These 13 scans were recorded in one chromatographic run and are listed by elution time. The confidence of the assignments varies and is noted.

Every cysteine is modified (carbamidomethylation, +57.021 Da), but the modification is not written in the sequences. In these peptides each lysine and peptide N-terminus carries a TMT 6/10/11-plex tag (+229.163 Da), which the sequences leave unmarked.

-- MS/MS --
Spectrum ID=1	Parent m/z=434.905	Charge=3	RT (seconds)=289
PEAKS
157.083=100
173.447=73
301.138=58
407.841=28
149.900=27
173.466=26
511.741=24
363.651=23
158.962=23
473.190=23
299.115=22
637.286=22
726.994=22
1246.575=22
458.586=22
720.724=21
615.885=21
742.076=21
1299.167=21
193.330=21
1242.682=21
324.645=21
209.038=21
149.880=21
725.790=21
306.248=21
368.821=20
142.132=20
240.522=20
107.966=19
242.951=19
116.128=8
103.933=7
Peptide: unidentified

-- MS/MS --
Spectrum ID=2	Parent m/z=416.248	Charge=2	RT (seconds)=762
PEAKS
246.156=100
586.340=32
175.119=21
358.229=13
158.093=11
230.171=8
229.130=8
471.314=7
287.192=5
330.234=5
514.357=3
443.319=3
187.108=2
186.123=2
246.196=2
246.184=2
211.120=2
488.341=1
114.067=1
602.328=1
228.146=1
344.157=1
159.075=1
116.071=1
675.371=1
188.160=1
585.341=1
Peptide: no confident match

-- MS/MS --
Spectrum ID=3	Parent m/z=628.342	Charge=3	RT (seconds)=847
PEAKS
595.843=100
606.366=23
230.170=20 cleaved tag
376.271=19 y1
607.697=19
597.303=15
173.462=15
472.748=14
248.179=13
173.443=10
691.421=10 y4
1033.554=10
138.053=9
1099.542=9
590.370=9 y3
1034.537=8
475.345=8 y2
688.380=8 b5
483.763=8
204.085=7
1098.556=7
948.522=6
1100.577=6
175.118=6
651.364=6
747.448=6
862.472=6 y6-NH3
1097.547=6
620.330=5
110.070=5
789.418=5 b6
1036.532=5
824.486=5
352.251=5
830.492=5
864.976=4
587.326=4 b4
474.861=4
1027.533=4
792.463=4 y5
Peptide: AAQSTTTNSTTDVK (98%)
Theoretical neutral mass: 1882.0049 Da | Bonds covered: 8 of 13

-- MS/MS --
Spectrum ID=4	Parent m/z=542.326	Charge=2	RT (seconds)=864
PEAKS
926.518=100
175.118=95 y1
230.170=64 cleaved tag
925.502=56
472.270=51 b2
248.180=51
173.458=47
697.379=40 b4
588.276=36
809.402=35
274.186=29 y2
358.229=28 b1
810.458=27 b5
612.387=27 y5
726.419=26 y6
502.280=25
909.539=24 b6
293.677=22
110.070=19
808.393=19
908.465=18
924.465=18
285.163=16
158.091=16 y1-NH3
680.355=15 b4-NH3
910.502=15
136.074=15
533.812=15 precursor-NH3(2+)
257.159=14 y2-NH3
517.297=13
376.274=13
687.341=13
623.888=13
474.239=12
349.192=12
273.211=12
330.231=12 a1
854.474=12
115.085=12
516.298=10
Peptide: QNPQLVR (70%)

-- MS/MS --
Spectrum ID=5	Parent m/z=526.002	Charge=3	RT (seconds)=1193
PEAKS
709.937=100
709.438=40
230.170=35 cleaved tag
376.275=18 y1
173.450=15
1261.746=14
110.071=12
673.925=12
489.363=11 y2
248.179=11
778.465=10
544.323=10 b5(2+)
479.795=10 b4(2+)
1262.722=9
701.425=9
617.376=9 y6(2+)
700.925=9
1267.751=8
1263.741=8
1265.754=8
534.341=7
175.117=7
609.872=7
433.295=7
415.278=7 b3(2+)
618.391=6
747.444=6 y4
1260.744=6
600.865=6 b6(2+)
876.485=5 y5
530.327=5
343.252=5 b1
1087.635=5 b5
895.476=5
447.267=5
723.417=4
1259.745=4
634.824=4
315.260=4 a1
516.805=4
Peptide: LKEEELK (90%)
Theoretical neutral mass: 1574.9852 Da | Bonds covered: 6 of 6

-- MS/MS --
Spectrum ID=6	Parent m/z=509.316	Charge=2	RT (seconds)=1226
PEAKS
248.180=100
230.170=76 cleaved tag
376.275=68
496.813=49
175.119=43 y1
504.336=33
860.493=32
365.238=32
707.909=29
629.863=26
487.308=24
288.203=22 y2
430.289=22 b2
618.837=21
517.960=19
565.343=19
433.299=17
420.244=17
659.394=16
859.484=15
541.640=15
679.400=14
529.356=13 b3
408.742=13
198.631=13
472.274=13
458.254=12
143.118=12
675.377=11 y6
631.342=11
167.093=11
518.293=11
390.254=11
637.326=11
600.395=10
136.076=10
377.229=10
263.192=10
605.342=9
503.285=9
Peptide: LSVSNLR (70%)

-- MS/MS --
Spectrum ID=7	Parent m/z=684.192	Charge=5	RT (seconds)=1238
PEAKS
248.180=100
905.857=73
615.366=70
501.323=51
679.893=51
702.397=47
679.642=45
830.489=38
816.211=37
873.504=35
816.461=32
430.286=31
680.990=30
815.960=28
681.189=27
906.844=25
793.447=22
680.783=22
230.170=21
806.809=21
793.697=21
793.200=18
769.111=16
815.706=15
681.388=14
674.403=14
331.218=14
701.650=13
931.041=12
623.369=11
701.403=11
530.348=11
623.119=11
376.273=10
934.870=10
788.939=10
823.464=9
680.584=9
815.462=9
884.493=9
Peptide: unknown

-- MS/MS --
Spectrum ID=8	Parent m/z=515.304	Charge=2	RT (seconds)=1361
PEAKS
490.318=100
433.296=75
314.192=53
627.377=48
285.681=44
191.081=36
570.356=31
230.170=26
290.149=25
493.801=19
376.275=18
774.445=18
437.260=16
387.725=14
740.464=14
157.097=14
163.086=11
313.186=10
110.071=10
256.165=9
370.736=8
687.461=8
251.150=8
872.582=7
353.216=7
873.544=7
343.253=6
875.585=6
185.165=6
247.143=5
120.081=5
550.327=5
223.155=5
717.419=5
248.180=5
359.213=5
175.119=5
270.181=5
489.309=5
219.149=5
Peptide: none found

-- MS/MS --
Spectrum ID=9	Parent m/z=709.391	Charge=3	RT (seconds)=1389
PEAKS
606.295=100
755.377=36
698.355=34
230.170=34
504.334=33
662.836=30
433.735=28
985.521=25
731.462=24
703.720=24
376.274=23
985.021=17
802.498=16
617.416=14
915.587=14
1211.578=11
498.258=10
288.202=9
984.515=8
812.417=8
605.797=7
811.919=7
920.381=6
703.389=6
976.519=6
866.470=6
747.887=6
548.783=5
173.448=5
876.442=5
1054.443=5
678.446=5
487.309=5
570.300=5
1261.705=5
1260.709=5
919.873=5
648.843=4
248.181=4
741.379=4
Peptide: none found

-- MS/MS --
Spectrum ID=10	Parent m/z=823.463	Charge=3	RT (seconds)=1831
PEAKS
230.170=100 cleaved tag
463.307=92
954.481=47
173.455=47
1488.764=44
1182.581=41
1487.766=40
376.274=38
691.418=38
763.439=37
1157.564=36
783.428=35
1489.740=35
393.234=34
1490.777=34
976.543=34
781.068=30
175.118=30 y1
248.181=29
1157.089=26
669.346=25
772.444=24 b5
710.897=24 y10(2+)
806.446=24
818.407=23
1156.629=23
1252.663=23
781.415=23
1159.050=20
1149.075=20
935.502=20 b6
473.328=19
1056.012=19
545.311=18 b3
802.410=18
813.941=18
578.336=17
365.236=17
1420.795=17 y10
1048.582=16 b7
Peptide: LSDINYIPTKEDVLYAR (70%)

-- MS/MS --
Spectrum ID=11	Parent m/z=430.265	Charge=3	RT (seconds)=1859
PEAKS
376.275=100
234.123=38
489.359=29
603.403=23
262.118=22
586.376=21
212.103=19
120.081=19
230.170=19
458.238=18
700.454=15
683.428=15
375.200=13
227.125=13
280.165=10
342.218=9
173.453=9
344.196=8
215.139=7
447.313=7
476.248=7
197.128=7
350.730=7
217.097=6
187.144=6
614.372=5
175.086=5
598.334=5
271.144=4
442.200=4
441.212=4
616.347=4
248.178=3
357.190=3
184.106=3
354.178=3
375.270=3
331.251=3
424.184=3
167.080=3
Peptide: unidentified

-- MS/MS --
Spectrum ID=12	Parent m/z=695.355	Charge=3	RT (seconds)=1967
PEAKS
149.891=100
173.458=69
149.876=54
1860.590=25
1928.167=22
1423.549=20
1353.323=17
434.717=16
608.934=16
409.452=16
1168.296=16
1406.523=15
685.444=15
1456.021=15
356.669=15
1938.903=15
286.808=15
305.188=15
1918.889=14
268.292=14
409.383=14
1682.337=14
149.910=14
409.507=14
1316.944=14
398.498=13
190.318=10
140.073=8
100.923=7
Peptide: no peptide assigned

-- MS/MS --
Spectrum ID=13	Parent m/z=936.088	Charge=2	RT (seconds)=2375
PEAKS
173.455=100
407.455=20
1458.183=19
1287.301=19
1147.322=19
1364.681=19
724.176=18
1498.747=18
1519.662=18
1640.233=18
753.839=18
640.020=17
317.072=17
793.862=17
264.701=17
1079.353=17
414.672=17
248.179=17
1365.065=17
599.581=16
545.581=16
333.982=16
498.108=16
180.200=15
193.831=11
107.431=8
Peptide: no peptide assigned

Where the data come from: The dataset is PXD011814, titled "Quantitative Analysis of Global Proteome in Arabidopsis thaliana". Sample: Arabidopsis thaliana. Sample details: material: seedling. The proteins were cleaved with trypsin. MS/MS on Q Exactive, fragmentation by HCD.